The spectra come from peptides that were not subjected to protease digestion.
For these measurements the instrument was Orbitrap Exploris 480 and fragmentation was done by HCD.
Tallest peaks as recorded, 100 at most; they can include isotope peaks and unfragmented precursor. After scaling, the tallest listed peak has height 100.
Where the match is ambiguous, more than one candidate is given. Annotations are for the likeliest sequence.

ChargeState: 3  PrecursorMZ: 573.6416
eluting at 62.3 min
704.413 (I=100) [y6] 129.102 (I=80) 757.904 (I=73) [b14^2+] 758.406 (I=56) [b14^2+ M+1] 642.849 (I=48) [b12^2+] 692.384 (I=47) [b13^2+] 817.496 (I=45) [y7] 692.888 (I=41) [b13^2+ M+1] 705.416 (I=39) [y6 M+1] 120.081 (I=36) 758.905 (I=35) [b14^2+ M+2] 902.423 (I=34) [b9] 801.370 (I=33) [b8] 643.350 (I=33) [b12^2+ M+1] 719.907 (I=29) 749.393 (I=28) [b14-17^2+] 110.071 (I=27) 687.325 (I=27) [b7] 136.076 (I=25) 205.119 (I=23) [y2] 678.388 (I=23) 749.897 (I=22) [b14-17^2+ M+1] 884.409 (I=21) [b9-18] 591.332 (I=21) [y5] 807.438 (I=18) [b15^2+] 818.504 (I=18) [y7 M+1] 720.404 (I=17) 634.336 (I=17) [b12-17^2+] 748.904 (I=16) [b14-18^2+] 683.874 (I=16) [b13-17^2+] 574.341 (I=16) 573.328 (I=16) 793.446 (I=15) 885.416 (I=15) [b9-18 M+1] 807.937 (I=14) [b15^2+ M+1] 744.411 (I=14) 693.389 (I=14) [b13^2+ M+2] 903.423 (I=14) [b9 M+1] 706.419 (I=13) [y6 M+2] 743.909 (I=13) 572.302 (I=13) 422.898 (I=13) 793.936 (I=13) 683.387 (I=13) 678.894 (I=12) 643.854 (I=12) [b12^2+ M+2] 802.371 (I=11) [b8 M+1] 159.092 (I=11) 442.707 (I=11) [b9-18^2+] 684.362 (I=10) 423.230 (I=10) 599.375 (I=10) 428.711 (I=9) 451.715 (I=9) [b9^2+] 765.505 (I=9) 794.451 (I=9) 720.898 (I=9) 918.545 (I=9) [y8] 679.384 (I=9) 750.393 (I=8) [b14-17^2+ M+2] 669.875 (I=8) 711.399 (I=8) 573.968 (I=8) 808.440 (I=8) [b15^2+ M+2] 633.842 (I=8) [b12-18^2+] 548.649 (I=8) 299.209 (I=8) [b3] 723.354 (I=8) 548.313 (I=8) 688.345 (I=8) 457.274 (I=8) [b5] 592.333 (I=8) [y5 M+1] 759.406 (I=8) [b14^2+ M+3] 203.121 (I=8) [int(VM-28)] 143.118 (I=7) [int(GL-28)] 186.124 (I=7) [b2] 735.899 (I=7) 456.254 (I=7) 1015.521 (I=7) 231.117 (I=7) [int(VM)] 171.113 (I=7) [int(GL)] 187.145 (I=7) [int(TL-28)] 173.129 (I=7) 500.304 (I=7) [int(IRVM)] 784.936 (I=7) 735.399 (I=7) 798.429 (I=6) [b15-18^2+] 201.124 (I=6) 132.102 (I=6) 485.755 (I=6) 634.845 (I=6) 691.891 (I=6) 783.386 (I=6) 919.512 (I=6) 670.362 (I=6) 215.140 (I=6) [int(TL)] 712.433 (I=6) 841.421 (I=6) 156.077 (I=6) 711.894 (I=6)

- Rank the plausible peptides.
  KGLGTDDNTLIRVMVS
Confidence: confident, 99%
Lower-ranked matches: none found

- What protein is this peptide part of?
  Annexin A4 (ANXA4, P09525, Homo sapiens), residues 259 to 274.

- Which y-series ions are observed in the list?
  y2, y5, y6, y7 and y8.

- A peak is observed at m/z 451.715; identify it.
  m/z 451.715: b9^2+, the first 9 residues (KGLGTDDNT), charge 2+.